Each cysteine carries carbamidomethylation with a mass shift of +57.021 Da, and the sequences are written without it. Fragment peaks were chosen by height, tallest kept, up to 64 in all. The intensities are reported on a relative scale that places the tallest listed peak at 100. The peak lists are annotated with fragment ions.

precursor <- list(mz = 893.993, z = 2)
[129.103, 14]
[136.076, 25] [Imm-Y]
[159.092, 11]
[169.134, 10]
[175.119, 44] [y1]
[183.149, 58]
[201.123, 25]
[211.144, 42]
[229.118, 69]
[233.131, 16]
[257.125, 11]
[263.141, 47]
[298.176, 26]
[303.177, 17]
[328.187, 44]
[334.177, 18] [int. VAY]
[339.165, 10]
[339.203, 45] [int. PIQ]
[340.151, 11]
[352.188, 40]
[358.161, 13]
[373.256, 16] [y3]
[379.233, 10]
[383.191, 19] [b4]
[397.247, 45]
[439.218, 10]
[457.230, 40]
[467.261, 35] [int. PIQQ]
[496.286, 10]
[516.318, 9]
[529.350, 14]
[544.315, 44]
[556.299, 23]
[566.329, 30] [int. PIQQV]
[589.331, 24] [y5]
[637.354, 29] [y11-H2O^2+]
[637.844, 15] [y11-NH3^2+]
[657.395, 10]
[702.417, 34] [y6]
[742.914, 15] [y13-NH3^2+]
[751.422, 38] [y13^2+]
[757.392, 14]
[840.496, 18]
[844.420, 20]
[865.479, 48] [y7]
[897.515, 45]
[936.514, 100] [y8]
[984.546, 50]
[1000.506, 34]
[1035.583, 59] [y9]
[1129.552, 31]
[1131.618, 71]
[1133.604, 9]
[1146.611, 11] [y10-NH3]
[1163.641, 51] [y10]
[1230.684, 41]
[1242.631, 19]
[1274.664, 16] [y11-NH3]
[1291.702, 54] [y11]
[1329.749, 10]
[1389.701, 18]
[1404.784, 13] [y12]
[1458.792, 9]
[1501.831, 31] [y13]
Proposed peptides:
* ADVPIQQVAYLTDVVR | 99%
PTMs: none; Explained intensity: 42%; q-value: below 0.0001; From protein: Uncharacterized protein (MXAN_4284, Q1D4G4); Position in protein: 134-149
Likely co-fragmented peptide: VEVEVVFSGPVDIAAVR [z=2] - 229.118 is b2, 328.187 is b3, 457.230 is b4, 556.299 is b5, 840.496 is y8, 897.515 is y9, 984.546 is y10, 1131.618 is y11, 1230.684 is y12, 1329.749 is y13, 1458.792 is y14

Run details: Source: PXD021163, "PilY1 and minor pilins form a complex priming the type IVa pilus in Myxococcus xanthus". The material is from Myxococcus xanthus DK 1622. The sample: strain: DK1622 derivative. The peptides come from proteins digested with trypsin. Measurements were performed with Q Exactive as the instrument.